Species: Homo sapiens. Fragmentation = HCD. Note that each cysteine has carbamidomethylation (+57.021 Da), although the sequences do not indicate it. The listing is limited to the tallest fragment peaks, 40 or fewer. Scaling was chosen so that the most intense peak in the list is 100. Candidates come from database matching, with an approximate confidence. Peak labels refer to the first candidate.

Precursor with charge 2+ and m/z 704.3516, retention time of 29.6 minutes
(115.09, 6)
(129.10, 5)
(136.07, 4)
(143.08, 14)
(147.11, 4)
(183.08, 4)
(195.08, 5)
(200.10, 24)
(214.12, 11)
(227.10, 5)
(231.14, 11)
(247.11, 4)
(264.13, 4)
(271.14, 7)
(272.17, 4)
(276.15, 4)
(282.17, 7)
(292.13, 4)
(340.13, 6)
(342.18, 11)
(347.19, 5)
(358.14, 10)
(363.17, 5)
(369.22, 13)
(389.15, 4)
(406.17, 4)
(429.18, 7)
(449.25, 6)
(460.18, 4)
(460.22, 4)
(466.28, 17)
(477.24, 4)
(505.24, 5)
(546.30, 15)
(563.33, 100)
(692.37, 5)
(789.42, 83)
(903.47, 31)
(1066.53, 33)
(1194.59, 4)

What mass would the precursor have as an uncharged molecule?
By the relation M = (m/z − 1.00728) × 2, M is 1406.689 Da.

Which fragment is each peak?
563.33: y5
789.42: y7
1066.53: y9
903.47: y8
200.10: internal AQ
466.28: y4
546.30: y5-NH3
143.08: b2
369.22: y3
342.18: b4
214.12: b3
271.14: internal AAQ
115.09: a2
449.25: y4-NH3
692.37: y6
505.24: b5
227.10: internal PE
363.17: internal AQY
292.13: internal QY
406.17: internal QYN
264.13: internal QY-CO
477.24: a5
272.17: y2
136.07: imm. Y
1194.59: y10

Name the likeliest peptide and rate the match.
1. AAAQYNPEPPPPR	99%

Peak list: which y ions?
y2, y3, y4, y5, y6, y7, y8, y9 and y10.

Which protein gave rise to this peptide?
Calpain small subunit 1 (CAPNS1, P04632), residues 72 to 84.